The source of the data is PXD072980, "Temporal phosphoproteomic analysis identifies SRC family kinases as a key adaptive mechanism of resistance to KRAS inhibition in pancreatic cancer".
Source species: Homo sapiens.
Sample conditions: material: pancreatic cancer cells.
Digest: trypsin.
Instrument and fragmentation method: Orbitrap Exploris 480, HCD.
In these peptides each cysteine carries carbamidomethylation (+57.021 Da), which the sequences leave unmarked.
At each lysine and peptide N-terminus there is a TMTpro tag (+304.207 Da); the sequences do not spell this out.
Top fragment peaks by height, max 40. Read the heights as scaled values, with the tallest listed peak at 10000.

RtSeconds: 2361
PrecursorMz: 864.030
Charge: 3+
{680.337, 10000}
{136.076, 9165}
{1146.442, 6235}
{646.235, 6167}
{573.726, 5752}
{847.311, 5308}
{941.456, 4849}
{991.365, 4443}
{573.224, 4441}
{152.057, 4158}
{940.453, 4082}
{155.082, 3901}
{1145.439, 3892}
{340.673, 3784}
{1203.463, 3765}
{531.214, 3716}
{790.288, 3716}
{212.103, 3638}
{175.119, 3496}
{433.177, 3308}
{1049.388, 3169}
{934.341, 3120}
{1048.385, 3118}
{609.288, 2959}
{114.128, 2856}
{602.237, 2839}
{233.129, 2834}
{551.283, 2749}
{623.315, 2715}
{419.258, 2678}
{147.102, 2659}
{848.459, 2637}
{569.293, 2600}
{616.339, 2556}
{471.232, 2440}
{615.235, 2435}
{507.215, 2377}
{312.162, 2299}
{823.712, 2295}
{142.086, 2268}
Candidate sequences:
#1 NM[+15.9949]GGPYGGGNYGPGGSGGSGGY[+79.9663]GGR: 0.99
Chemical formula: C98[13C]7H154N31[15N]2O40PS | Explained intensity: 60% | Backbone bonds with an ion: 12 of 24 | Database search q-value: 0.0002 | From protein: Heterogeneous nuclear ribonucleoproteins A2/B1 (HNRNPA2B1, P22626) | Position in protein: 326-350 | Residues the ladder does not order: M2-G3, P5-Y6, G7-G12, G18-S19, G20-G24
Matched peaks: {"175.12": "y1", "646.24": "y6", "790.29": "y8", "847.31": "y9", "934.34": "y10", "991.37": "y11", "1048.39": "y12", "1145.44": "y13", "573.22": "y13(2+)", "419.26": "b1", "623.32": "b3", "680.34": "b4", "940.45": "b6", "616.34": "b4-CH4SO", "155.08": "GP internal", "212.10": "GGP internal", "136.08": "imm(Y)", "573.73": "y13(2+)+i", "941.46": "b6+i", "1049.39": "y12+i"}